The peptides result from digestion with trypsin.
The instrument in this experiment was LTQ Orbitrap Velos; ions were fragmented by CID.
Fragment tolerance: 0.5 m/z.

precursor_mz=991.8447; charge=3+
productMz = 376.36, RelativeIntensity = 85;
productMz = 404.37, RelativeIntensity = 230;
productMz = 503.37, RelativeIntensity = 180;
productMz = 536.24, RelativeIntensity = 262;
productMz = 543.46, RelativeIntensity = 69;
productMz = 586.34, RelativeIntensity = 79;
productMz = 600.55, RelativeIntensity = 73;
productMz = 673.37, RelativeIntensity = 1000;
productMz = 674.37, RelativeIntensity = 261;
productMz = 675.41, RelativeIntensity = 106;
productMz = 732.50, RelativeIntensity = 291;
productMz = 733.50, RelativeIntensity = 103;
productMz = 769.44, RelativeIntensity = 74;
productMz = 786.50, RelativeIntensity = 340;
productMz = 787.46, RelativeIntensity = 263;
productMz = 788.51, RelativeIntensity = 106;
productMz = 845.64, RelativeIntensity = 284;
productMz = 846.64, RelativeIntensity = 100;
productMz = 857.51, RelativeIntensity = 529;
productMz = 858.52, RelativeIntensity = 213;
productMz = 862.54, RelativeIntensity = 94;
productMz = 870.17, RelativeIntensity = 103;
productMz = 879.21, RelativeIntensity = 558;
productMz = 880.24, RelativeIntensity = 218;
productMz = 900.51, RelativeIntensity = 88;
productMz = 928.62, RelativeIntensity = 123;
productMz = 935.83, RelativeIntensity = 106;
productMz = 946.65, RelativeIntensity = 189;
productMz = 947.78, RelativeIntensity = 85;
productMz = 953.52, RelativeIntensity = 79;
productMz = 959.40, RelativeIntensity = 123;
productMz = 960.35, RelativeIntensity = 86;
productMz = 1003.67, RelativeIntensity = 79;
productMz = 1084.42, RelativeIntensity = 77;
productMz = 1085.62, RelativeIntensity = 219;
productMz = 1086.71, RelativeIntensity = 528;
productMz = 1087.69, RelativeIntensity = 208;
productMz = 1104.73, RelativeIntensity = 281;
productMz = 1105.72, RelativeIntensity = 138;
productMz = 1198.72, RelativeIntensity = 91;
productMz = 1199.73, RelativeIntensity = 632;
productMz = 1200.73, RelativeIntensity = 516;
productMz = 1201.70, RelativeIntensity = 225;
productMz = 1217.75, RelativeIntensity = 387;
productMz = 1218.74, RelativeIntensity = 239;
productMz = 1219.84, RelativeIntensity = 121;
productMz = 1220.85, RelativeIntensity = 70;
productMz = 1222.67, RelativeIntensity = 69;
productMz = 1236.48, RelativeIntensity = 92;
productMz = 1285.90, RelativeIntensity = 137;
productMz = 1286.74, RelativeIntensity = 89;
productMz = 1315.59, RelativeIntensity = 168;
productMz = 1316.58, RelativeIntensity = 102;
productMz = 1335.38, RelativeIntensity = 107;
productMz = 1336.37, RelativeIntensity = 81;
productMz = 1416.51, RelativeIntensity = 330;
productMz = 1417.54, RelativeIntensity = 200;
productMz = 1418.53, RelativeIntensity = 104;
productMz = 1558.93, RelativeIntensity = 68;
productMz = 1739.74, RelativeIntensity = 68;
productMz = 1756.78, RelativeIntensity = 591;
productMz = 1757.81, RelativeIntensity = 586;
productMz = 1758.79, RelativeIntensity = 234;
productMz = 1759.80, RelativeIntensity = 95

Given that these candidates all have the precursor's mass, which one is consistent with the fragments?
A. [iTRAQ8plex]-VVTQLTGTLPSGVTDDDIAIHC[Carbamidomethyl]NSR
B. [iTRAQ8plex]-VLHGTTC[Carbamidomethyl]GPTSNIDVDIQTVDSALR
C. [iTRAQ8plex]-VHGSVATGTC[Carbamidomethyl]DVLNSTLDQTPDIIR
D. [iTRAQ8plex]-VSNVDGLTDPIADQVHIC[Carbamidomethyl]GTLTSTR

Pick A, [iTRAQ8plex]-VVTQLTGTLPSGVTDDDIAIHC[Carbamidomethyl]NSR. The b and y ion matches total 25 for A, 6 for B, 6 for C and 4 for D.

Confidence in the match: near certain
Fragment ions: 376.36 is y3 or a1, 404.37 is b1, 503.37 is b2, 536.24 is y4, 543.46 is y9²⁺, 673.37 is y5, 674.37 is y5 13C, 732.50 is b4, 733.50 is b4 13C, 769.44 is y6-NH3, 786.50 is y6, 845.64 is b5, 846.64 is b5 13C, 857.51 is y7, 858.52 is y7 13C, 870.17 is y16-H2O²⁺, 879.21 is y16²⁺, 928.62 is b6-H2O, 935.83 is y17²⁺, 946.65 is b6, 947.78 is b6 13C, 953.52 is y8-NH3, 1003.67 is b7, 1085.62 is y9, 1086.71 is b8-H2O, 1104.73 is b8, 1105.72 is b8 13C, 1199.73 is b9-H2O, 1200.73 is b9-H2O 13C, 1217.75 is b9, 1218.74 is b9 13C, 1236.48 is y23²⁺, 1285.90 is y24²⁺, 1315.59 is y11, 1316.58 is y11 13C, 1416.51 is y12, 1417.54 is y12 13C, 1756.78 is y16, 1757.81 is y16 13C